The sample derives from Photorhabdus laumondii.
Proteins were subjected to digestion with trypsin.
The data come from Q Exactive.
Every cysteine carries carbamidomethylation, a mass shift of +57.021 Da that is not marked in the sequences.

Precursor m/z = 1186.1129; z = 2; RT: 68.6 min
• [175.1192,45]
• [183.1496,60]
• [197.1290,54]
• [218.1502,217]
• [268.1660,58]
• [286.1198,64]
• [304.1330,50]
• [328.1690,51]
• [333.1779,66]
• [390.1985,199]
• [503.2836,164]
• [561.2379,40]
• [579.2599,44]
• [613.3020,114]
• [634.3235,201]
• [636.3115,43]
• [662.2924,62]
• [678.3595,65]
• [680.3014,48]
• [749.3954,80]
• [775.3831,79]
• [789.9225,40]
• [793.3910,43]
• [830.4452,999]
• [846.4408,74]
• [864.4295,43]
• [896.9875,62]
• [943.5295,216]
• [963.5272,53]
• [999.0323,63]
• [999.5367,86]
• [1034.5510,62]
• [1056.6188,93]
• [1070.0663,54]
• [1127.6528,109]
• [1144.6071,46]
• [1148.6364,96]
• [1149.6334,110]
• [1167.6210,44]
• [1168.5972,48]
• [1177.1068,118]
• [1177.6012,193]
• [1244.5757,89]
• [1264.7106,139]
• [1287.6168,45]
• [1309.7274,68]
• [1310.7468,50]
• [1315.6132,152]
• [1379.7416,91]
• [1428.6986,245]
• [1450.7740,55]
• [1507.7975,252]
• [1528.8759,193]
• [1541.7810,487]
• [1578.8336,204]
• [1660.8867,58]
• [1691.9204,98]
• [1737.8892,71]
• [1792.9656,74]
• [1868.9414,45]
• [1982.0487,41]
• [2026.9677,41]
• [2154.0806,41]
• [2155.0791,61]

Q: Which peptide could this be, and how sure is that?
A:
  MTAAGFTLAGADHAIIPVMLGDAK, 99%

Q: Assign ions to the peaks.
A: 218.1502 is y2; 333.1779 is y3; 390.1985 is y4; 503.2836 is y5; 634.3235 is y6; 830.4452 is y8; 943.5295 is y9; 1056.6188 is y10; 1127.6528 is y11; 1264.7106 is y12; 1379.7416 is y13; 1450.7740 is y14; 1507.7975 is y15; 1578.8336 is y16; 789.9225 is y16(2+); 1691.9204 is y17; 1792.9656 is y18; 896.9875 is y18(2+); 999.0323 is y20(2+); 1034.5510 is y21(2+); 1070.0663 is y22(2+); 304.1330 is b3; 579.2599 is b6; 793.3910 is b8; 864.4295 is b9; 1244.5757 is b13; 1315.6132 is b14; 1428.6986 is b15; 1541.7810 is b16; 1737.8892 is b18; 1868.9414 is b19; 2154.0806 is b22; 286.1198 is b3-18; 662.2924 is b7-18; 775.3831 is b8-18; 1287.6168 is a14; 1177.1068 is prec-18(2+); 1177.6012 is prec-17(2+); 197.1290 is internal PV; 328.1690 is internal PVM; 613.3020 is internal PVMLGD; 999.5367 is y20(2+) 13C; 2155.0791 is b22 13C

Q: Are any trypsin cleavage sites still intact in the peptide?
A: No, none.